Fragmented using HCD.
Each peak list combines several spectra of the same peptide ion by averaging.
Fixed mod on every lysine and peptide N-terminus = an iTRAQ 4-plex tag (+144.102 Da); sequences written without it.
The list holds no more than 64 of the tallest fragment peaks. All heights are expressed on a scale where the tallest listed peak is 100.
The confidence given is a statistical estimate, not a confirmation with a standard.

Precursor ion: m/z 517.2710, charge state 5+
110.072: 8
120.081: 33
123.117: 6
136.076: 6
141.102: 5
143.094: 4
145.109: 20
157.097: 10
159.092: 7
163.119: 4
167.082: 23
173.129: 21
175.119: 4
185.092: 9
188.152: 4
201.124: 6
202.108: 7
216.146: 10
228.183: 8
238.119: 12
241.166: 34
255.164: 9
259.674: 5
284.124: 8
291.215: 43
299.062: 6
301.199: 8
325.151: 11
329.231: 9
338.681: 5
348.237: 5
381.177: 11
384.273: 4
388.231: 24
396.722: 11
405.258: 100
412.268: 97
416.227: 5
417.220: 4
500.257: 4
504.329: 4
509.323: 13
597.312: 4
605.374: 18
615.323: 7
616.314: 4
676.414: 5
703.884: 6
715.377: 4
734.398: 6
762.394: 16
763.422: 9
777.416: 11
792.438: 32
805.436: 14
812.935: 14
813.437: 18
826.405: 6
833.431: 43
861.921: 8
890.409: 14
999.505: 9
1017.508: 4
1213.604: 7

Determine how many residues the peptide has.
The peptide is 21 residues long.

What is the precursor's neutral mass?
2581.319 Da, found by subtracting 1.00728 from the m/z and multiplying the difference by 5.

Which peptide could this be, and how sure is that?
ALT(ph)PPADPPRYTFAPSASLNK, probability 99%

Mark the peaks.
120.081 -> Imm-F, 136.076 -> Imm-Y, 145.109 -> tag ion, 157.097 -> internal-PS-CO, 167.082 -> internal-PS-H2O, 173.129 -> internal-SL-CO, 185.092 -> internal-PS, 188.152 -> a1, 201.124 -> internal-SL, 216.146 -> b1, 259.674 -> y3++, 284.124 -> internal-PAD, 291.215 -> y1, 329.231 -> b2, 381.177 -> internal-PPAD, 388.231 -> y2-NH3, 405.258 -> y2, 412.268 -> b3-H3PO4, 417.220 -> internal-PRY, 509.323 -> b4-H3PO4, 605.374 -> y4, 615.323 -> internal-PPRYT, 676.414 -> y5, 703.884 -> b12-H3PO4++, 762.394 -> internal-PPRYTF, 777.416 -> b13-H3PO4++, 792.438 -> b7-H3PO4, 812.935 -> b14-H3PO4++, 813.437 -> b14-H3PO4++ iso1, 826.405 -> b13++, 861.921 -> b14++, 890.409 -> b7